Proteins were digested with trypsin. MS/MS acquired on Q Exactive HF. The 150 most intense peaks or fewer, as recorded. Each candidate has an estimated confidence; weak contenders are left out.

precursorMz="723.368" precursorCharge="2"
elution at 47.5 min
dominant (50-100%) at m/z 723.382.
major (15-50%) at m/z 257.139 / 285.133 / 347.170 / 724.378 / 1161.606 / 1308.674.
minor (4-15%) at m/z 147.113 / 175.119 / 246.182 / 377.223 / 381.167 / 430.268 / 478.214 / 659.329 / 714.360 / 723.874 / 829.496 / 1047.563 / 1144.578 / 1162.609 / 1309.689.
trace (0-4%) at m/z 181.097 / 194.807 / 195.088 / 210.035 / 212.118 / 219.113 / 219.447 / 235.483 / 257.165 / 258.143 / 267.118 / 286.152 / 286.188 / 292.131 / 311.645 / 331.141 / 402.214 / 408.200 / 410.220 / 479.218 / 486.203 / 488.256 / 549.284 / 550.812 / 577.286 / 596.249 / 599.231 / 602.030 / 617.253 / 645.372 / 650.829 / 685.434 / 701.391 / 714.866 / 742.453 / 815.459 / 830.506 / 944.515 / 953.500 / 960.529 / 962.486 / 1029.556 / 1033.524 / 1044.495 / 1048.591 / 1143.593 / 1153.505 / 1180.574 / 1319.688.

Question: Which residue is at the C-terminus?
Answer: It is lysine (K).

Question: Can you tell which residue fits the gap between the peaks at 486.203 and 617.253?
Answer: The separation is 131.050, consistent with methionine (M) at residue mass 131.040.

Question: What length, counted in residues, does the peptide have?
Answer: 13 residues in total.

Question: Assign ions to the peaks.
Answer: 147.11 (y1), 685.43 (y6), 742.45 (y7), 829.50 (y8), 960.53 (y9), 1047.56 (y10), 1161.61 (y11), 1308.67 (y12), 285.13 (b2), 486.20 (b4), 617.25 (b5), 286.19 (y2-17), 1029.56 (y10-18), 1143.59 (y11-18), 1144.58 (y11-17), 381.17 (b3-18), 599.23 (b5-18), 257.14 (a2), 714.36 (parent-18^2), 258.14 (a2 13C), 714.87 (parent-18^2 13C), 830.51 (y8 13C), 1162.61 (y11 13C), 1309.69 (y12 13C)

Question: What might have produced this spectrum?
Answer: HFNSMSGPATLRK (confidence 99%)

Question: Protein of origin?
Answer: Acyl-coenzyme A thioesterase 9, mitochondrial (ACOT9, Q9Y305), residues 421 to 433.

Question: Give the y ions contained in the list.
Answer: y1, y6, y7, y8, y9, y10, y11 and y12.

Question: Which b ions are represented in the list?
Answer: b2, b4 and b5.